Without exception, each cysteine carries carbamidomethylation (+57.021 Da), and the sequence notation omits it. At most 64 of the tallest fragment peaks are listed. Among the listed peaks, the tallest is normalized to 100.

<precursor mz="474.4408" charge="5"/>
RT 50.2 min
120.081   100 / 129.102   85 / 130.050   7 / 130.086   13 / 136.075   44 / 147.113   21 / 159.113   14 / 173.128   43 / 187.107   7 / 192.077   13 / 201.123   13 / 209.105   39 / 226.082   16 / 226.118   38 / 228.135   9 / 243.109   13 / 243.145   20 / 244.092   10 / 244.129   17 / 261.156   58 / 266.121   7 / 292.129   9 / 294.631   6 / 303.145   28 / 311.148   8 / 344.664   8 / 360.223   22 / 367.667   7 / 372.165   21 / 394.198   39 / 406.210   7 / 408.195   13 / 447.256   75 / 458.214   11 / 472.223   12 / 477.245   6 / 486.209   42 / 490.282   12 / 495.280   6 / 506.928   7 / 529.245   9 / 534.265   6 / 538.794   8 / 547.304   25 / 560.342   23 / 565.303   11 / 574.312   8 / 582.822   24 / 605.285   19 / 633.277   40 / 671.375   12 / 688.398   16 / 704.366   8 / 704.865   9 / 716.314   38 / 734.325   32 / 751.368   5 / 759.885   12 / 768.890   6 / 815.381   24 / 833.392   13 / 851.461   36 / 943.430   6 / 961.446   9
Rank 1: AHYGGFTVQNEANKYQISVNK
Probability: 99%
Intensity explained: 85%; Bonds covered: 17 of 20; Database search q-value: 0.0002; Protein: Fibrinogen beta chain (FGB, P02675); Species: Homo sapiens; Precursor neutral mass: 2367.168 Da
Peak labels:
120.081  Imm-F
129.102  y1-H2O
447.256  y4
261.156  y2
136.075  Imm-Y
173.128  internal TV-CO
486.209  b5
633.277  b6
209.105  b2
716.314  b7-H2O
851.461  y7
734.325  b7
547.304  y9^2
582.822  y10^2
815.381  b8-H2O
560.342  y5
360.223  y3
147.113  y1
372.165  b3
243.145  y2-H2O
605.285  a6
244.129  y2-NH3
688.398  y6
226.082  internal NE-H2O
159.113  internal SV-CO
833.392  b8
408.195  b8-H2O^2
130.086  y1-NH3
243.109  internal QN
201.123  internal TV
671.375  y6-NH3
759.885  y13-NH3^2
472.223  b9-H2O^2
490.282  y8^2
458.214  a5
244.092  internal NE
961.446  b9
529.245  b10-H2O^2
228.135  internal VQ
704.865  y12^2 13C
292.129  internal YQ
704.366  y12^2
574.312  y10-NH3^2
538.794  y9-NH3^2
406.210  internal NKY
367.667  b7^2
187.107  internal SV
534.265  internal NKYQ
477.245  internal ANKY

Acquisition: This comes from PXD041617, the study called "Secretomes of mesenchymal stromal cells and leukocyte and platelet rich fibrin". The sample comes from Homo sapiens. Sample details: material: L-PRF conditioned medium; extract: conditioned medium, 3 kDa ultrafiltration. Protease for the digest: trypsin. Spectra were recorded on LTQ Orbitrap Elite using HCD fragmentation.